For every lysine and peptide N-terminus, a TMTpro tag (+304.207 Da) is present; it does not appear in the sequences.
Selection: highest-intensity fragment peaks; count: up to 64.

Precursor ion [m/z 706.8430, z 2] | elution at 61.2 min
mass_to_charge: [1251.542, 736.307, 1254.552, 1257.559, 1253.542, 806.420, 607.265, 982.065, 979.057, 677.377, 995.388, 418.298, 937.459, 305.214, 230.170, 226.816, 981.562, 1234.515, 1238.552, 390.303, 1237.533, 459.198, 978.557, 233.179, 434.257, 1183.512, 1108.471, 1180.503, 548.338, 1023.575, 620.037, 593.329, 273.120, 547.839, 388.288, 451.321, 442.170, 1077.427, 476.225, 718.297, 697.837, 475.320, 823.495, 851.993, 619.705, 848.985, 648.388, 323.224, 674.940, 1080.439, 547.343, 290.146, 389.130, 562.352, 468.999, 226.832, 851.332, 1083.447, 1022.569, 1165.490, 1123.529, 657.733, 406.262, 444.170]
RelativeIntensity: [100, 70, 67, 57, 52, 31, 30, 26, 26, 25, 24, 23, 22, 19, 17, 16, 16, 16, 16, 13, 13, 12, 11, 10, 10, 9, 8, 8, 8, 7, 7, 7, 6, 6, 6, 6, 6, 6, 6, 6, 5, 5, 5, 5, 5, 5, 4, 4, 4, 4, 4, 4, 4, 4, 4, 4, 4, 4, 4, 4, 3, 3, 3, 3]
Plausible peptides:
1. IGSDEMWDR, 0.99
PTMs: only the fixed ones
Mass error: -0.9 ppm
Intensity explained: 34%
Bond coverage: 7 of 8
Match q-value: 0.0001
Residues whose order the peaks leave open: D8-R9
What each peak is: 273.120: y2-NH3, 290.146: y2, 305.214: whole tag, 389.130: internal GSDE, 390.303: a1, 418.298: b1, 459.198: y3-NH3, 475.320: b2, 476.225: y3, 562.352: b3, 607.265: y4, 677.377: b4, 697.837: precursor-H2O^2, 718.297: y5-H2O, 736.307: y5, 806.420: b5, 851.332: y6, 937.459: b6, 995.388: y8

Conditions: The protein sample was treated with trypsin for digestion. The peptides were measured on Orbitrap Fusion Lumos.